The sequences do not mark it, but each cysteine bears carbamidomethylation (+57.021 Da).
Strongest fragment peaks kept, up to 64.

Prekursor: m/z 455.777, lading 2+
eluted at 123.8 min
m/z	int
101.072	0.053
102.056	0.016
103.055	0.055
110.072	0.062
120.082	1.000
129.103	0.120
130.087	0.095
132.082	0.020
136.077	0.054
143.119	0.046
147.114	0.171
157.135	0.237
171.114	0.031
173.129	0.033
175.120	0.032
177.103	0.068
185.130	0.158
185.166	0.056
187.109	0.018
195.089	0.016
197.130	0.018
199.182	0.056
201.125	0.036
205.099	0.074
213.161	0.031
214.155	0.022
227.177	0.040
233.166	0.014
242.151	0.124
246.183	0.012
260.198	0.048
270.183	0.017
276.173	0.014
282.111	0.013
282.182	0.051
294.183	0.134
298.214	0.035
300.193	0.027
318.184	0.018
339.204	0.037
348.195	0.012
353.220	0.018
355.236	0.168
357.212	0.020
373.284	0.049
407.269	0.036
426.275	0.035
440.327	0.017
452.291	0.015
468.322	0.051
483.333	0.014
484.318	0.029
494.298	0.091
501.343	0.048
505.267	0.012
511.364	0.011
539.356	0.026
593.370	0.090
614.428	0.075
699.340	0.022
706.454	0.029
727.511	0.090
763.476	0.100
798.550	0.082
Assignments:
ion	m/z
y1	147.114
y2	294.183
y3	407.269
y4	494.298
y5	593.370
y6	706.454
y7	763.476
b2	205.099
b3	318.184
y1-H2O	129.103
y1-NH3	130.087
y2-H2O	276.173
a2	177.103
internal GI-CO	143.119
internal GI	171.114
internal SL-CO	173.129
internal IV-CO	185.166
internal VS	187.109
internal SL	201.125
internal IV	213.161
internal GIV	270.183
internal IVS-H2O	282.182
internal IVS	300.193
internal SLF	348.195
imm. F	120.082
Proposed sequence: FGIVSLFK - 0.99
Mods: none
Formula: C46H71N9O10
Monoisotopic mass: 909.5324 Da
Intensity explained: 56%
Observed mass: 909.539 Da
Stretches of unproven order: none
Apparently also in the isolation window: LALLQLIK (2+), giving b2 185.130, y2 260.198, b3 298.214, y3 373.284, y4 501.343, b5 539.356, y5 614.428, y6 727.511, y7 798.550

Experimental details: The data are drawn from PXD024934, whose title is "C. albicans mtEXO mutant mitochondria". The biological source of the sample is Candida albicans. Recorded for this sample: material: isolated mitochondria; extract: FASP trypsin digest. The enzyme used for digestion was trypsin. Mass spectrometer LTQ Orbitrap Elite, fragmentation HCD.